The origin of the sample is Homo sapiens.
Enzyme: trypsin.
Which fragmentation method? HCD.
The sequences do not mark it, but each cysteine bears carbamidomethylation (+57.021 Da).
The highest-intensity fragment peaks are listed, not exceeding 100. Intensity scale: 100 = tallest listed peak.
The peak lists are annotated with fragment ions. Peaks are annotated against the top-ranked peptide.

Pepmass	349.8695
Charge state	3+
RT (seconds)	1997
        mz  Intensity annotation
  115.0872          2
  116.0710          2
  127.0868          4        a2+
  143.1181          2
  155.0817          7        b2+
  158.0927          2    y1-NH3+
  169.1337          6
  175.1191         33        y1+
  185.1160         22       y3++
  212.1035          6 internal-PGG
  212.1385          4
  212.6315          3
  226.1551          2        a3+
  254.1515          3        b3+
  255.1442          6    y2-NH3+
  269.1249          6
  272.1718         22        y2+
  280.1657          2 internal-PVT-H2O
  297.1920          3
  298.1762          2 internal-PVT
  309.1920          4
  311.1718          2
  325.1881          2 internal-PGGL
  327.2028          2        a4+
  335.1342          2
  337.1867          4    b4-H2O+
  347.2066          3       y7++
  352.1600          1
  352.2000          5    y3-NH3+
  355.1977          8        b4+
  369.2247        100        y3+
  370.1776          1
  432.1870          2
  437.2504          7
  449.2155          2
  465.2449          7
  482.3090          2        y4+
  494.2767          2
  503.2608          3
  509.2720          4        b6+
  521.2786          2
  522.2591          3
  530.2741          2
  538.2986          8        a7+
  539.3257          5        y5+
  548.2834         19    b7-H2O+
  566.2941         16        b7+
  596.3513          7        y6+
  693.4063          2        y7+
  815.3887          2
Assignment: GPVTPGGLPPR (99%)
PTMs: none
Calculated mass: 1046.5873 Da
Taxon: Homo sapiens
Observed mass: 1046.587 Da